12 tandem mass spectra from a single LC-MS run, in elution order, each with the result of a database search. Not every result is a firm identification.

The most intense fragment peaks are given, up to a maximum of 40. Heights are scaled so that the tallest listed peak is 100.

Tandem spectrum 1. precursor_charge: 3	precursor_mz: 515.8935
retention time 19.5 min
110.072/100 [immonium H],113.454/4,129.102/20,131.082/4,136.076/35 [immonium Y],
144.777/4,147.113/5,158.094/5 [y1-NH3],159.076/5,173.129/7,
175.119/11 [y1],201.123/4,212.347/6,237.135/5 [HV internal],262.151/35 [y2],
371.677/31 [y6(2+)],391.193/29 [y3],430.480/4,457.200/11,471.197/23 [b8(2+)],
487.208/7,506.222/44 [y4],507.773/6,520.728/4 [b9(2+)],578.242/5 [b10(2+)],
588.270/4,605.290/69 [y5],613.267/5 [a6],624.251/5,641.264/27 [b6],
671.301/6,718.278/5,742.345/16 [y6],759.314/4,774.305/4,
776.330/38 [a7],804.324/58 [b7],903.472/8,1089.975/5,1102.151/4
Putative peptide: NRD[Dehydrated]EGSYHVDESR
Confidence in the match: low
Close rivals: NRDE[Dehydrated]GSYHVDESR [very low]; NRDEGS[Dehydrated]YHVDESR [very low]

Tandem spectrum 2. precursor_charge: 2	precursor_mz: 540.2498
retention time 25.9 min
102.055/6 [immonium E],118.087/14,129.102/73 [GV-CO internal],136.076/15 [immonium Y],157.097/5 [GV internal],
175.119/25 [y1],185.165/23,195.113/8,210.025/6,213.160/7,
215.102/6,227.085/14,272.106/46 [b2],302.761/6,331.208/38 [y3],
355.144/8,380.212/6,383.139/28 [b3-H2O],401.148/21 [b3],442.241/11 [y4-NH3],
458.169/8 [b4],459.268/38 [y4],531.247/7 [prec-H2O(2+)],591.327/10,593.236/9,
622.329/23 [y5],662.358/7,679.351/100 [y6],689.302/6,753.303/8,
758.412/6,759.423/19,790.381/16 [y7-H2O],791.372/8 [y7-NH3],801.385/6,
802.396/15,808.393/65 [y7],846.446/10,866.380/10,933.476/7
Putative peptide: C[Pyro-carbamidomethyl]KEGYQGVR
Confidence in the match: moderate

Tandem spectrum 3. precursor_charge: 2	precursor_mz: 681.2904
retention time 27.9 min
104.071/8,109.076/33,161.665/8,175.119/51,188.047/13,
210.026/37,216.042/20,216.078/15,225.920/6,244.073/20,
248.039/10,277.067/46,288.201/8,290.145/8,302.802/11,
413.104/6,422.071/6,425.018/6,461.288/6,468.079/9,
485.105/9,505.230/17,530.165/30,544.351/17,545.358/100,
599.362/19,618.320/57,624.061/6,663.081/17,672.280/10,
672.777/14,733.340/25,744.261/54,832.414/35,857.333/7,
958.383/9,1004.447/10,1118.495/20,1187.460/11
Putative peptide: no confident match

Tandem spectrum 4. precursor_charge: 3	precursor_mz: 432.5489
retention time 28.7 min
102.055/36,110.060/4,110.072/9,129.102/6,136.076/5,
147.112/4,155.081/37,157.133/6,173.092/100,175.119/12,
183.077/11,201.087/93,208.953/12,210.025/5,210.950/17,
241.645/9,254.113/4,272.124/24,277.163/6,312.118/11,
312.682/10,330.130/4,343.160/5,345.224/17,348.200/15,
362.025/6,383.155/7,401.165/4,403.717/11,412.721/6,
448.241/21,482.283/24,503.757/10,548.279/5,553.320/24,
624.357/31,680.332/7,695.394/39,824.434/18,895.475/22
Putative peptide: no reliable match

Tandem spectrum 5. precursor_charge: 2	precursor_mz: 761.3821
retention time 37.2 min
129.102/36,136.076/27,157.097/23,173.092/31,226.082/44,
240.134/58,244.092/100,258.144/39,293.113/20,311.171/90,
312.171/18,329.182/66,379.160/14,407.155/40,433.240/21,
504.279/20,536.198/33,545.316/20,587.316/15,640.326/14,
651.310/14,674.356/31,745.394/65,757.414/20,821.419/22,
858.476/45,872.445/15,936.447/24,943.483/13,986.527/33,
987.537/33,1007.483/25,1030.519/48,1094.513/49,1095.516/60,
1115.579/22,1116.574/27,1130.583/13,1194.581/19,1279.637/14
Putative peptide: not identified

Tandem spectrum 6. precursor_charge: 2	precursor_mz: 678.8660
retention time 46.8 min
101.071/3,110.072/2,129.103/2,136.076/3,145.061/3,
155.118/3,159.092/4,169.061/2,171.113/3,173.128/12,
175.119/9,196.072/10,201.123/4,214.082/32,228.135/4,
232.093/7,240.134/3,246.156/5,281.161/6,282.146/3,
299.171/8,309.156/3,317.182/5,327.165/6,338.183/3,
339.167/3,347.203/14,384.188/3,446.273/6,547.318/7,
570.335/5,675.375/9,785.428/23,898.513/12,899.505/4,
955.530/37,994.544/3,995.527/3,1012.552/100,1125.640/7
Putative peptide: unknown

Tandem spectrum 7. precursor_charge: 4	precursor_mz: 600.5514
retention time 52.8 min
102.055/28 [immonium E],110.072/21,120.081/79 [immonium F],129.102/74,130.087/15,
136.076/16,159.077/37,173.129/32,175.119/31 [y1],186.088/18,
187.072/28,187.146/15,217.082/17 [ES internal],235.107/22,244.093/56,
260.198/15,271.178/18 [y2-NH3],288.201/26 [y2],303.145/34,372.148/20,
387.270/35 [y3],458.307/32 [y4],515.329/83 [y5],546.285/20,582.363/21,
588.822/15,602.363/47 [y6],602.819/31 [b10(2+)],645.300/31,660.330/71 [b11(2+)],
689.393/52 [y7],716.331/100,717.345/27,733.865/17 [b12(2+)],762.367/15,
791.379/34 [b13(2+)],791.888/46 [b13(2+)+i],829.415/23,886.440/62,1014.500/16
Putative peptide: KVN[Deamidated]SQRFETIDFDESSGAVLR
Confidence in the match: low
Close rivals: KVNSQ[Deamidated]RFETIDFDESSGAVLR [low]

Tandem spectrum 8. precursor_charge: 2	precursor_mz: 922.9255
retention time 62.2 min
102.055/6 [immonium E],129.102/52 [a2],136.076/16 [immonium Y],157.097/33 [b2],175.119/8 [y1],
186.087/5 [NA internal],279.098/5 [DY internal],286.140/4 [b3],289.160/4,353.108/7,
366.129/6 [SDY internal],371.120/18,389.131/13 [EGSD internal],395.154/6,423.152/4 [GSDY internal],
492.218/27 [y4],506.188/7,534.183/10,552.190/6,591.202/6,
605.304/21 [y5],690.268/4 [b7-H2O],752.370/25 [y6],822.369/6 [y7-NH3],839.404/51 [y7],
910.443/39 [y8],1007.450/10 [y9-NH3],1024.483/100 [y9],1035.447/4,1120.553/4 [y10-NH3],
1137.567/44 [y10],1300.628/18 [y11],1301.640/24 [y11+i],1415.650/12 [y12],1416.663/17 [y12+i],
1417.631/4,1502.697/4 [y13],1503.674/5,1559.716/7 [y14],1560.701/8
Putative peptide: GVEGSDYINASFID[Dehydrated]GYR
Confidence in the match: low
Close rivals: GVEGSDYINASFLD[Dehydrated]GYR [low]

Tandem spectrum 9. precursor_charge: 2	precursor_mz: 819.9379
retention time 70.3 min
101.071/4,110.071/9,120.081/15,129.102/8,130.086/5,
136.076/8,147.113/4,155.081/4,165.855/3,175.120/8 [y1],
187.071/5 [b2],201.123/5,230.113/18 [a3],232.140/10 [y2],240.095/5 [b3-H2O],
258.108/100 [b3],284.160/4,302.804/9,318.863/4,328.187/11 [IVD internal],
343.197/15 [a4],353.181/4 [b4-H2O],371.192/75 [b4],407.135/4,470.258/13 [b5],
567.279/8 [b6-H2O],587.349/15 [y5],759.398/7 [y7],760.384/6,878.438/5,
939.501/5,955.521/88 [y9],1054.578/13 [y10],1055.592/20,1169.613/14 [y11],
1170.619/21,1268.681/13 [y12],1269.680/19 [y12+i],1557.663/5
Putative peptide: [Formyl]-TGAIVDVPVGDELLGR
Confidence in the match: high

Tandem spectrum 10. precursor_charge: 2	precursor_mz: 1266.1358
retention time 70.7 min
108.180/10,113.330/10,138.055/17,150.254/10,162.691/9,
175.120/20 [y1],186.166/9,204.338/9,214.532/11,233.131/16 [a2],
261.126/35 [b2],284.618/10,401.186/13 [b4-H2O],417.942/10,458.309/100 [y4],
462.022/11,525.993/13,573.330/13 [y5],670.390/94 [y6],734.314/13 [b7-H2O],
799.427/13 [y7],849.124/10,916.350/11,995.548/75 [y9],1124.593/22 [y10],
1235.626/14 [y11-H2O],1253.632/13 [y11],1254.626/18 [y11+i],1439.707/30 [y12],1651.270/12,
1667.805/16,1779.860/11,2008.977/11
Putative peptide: M[Oxidation]LSATTMIVQWEEPVEPN[Deamidated]GLIR
Confidence in the match: high

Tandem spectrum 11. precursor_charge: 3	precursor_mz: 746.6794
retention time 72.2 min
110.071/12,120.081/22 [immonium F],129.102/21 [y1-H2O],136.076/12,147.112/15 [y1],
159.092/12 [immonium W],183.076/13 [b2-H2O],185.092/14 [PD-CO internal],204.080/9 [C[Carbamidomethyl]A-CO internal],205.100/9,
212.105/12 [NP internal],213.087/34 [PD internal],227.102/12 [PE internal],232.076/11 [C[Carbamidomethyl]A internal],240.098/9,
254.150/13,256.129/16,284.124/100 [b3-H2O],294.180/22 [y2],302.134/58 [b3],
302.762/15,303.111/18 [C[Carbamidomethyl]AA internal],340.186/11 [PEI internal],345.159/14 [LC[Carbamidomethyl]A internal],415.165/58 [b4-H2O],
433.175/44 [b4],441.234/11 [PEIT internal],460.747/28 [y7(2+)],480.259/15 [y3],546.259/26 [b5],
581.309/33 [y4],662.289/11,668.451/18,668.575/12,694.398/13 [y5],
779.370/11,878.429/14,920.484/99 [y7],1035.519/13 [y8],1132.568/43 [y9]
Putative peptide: [Formyl]-TATMLC[Carbamidomethyl]AASGNPDPEITWFK
Confidence in the match: high

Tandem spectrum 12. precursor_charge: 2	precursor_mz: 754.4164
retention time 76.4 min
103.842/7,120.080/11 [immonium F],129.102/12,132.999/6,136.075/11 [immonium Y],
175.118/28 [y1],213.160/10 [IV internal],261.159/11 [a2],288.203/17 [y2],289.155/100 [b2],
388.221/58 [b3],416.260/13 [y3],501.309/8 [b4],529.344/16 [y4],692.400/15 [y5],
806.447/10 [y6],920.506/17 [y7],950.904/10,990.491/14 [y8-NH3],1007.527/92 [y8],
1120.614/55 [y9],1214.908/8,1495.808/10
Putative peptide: [Formyl]-FIVLSNNYLQIR
Confidence in the match: high

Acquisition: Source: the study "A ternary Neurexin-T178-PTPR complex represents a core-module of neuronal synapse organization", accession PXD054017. The study's record names Mus musculus and Rattus norvegicus. Proteins were proteolysed with trypsin.